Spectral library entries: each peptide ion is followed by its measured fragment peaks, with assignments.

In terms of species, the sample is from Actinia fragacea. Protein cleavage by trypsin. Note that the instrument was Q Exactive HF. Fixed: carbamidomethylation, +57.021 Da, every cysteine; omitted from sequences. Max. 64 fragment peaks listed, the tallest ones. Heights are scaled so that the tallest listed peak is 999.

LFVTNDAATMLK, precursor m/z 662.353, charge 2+
101.0709 60
102.0551 57
104.0527 49 immonium M
120.0804 645 immonium F
129.1018 147 y_1-H2O
130.0858 48 y_1-NH3
136.0751 254
147.1121 116 y_1
159.0756 52 internal-DA-CO
173.1279 144 internal-VT-CO
175.1182 147
187.0706 45 internal-DA
187.1444 46
191.1175 42
201.1228 103 internal-VT
210.3671 98
210.3795 111
215.1393 40
217.1362 39
219.1480 82
233.1638 999 a_2
243.1332 144
245.0759 86
249.1587 121
259.0914 42
260.1964 58 y_2
261.1585 839 b_2
300.1531 41
331.1245 43 internal-TND
341.1793 41
372.1741 71
374.2429 44
376.1157 52
390.2007 46
391.2343 73 y_3
419.2404 98
464.3340 42
492.2820 50 y_4
497.2779 46
515.2894 43
542.3585 41
548.2808 164
560.3122 50
594.3322 518
616.3737 52
634.3544 98 y_6
646.2833 75
653.8297 45 precursor-NH3(2+)
687.2752 58
693.4005 148
729.4590 49
749.3835 61 y_7
765.1593 39
822.4451 290
845.4442 55
863.4249 99 y_8
882.6370 42
933.4769 51
951.4879 376
964.4732 292 y_9
1049.4836 85
1063.5415 170 y_10
1064.5626 488
1138.9153 44
Reliability: very strong, 99%

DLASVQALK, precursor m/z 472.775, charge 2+
101.0708 29 immonium Q
102.0549 37
104.0528 14
110.0711 76
115.0862 13
119.0487 18
120.0807 56
129.1019 111 y_1-H2O
130.0858 45 y_1-NH3
133.0859 14
136.0752 70
141.1016 32
147.1122 83 y_1
156.1012 15
157.1330 15 internal-LA-CO
159.0759 17 internal-AS
159.0911 32
175.1182 27
183.1119 53
185.1276 15 internal-LA
185.1646 16
187.1067 13 internal-SV
197.1279 22
200.1020 23 internal-QA
200.1387 15 internal-VQ-CO
201.1225 999 a_2
210.0075 50
213.1586 19
228.1337 20 internal-VQ
229.1173 254 b_2
233.1648 14
237.1336 19
240.1330 16
242.6467 14
254.1487 14
255.1441 13
260.1960 36 y_2
299.1696 17 internal-VQA
300.1549 34 b_3
310.1758 18
313.1861 15 internal-QAL
315.1646 27 internal-SVQ
331.2326 74 y_3
368.1909 19
386.2019 62 internal-ASVQ
395.1284 21
439.2279 25
441.2803 18 y_4-H2O
442.2639 33 y_4-NH3
457.2380 56
459.2910 51 y_4
466.1644 38
499.2857 12
552.3112 14
558.3580 56 y_5
575.3271 38
579.2467 16
602.2792 16
603.3062 14
645.3898 207 y_6
684.3337 15
698.4147 32 y_7-H2O
716.4260 392 y_7
821.3722 13
Reliability: very strong, 99%

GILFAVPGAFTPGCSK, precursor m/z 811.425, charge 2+
101.0707 42
104.0526 66
104.9690 41
120.0805 157 immonium F
133.0424 59 immonium C(cam)
136.0751 73
143.1173 62 a_2
147.0758 67
147.1123 40 y_1
155.0806 38 internal-PG
171.1120 80 b_2
187.1066 60
197.1277 56 internal-VP
201.1227 68
211.1432 39
217.0806 57
219.1126 44 internal-FA
242.1488 68
261.1583 58 internal-LF
284.1956 122 b_3
293.0901 101
303.7941 69
315.1104 36 internal-PGC
318.1790 40 internal-FAV
326.1705 37
332.1071 56
332.1962 75 internal-LFA
338.2408 49
341.2176 64
361.2187 45
389.2171 114
394.1717 41 y_3
426.3038 52
443.2634 79
460.2899 46
474.3048 119 a_5
485.3079 45
488.2839 115
492.0380 42
502.2986 106 b_5
511.2402 38 y_10(2+)
548.2462 573 y_5
552.7562 52
553.2663 43
573.3707 83 a_6
601.3660 50 b_6
617.2726 78
622.8308 40
643.4088 40
649.2910 101 y_6
654.3190 35
664.3585 48
876.3809 41
893.3740 50
915.4579 46
924.4175 87 y_9
1003.4547 43 y_10-H2O
1021.4714 999 y_10
1062.5127 73
1104.5068 37
1190.1006 41
1191.5784 50 y_12
1338.6377 46 y_13
1461.9996 41
Reliability: very strong, 99%

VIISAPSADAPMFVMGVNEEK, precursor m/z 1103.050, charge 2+
115.3226 67
129.1015 82 y_1-H2O
136.0750 95
144.3401 70
147.1122 78 y_1
175.1182 84
183.1122 117 internal-IS-H2O
185.0908 101 internal-PS
185.1637 463 a_2
199.1793 77
201.1228 85 internal-IS
203.6481 68
210.7857 106
210.7975 319
213.1587 922 b_2
238.4447 72
240.1329 131
245.8223 72
254.1491 314
258.1437 152 y_2-H2O
296.1957 115
325.2221 118
326.2424 218 b_3
353.2165 637
371.1538 309 internal-PSAD
371.2263 294
395.2639 256 b_4-H2O
413.2729 133 b_4
414.1952 87
442.1913 236 internal-PSADA
466.3004 243 b_5-H2O
484.3108 167 b_5
519.2390 214 y_4
622.2153 69
663.2894 86
675.3255 294 y_6
762.3600 81
806.3656 484 y_7
809.9648 73
861.3890 289 y_16(2+)
905.4321 272 y_8
916.4191 83
917.4266 85
1052.4946 91 y_9
1082.4840 88
1180.5509 187
1183.5527 82 y_10
1263.5887 108
1280.5930 872 y_11
1313.5934 100
1314.5975 130
1351.6289 425 y_12
1426.6804 109
1466.6597 149 y_13
1467.6448 154
1537.6879 116 y_14
1624.7137 141 y_15
1628.1377 89
1721.7748 999 y_16
Reliability: very strong, 99%